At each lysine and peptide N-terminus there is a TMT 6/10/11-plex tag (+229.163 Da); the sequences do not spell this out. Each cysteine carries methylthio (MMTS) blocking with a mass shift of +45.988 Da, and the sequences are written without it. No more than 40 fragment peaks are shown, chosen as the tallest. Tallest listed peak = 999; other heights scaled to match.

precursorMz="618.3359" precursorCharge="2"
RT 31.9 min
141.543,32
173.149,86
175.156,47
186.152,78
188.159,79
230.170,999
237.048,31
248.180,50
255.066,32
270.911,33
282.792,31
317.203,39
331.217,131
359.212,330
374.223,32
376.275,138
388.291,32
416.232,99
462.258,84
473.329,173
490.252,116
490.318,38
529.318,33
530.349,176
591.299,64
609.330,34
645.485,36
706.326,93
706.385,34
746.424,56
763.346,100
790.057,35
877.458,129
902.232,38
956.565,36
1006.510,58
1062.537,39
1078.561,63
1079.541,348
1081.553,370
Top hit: EMESGPK
Posterior probability: 0.90
Modifications: only the fixed ones
Monoisotopic mass: 1234.6633 Da
Precursor mass error: -4.9 ppm
Intensity explained: 59%
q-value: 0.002
Neutral mass: 1234.657 Da
Peak identities: 376.275 is y(1)+ | 473.329 is y(2)+ | 530.349 is y(3)+ | 746.424 is y(5)+ | 877.458 is y(6)+ | 359.212 is b(1)+ | 490.252 is b(2)+ | 706.326 is b(4)+ | 763.346 is b(5)+ | 331.217 is a(1)+ | 462.258 is a(2)+ | 591.299 is a(3)+ | 609.330 is parent-H2O++ | 230.170 is tag ion

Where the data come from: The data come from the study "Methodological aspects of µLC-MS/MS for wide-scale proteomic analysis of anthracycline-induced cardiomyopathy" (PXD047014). The specimen is from Oryctolagus cuniculus. Recorded for this sample: strain: New Zealand White; material: left ventricular myocardium; tmt channels: daunorubicin-treated and saline control, 3 animals each. Enzymatic digestion was performed using trypsin. Instrument = Q Exactive; fragmentation = HCD.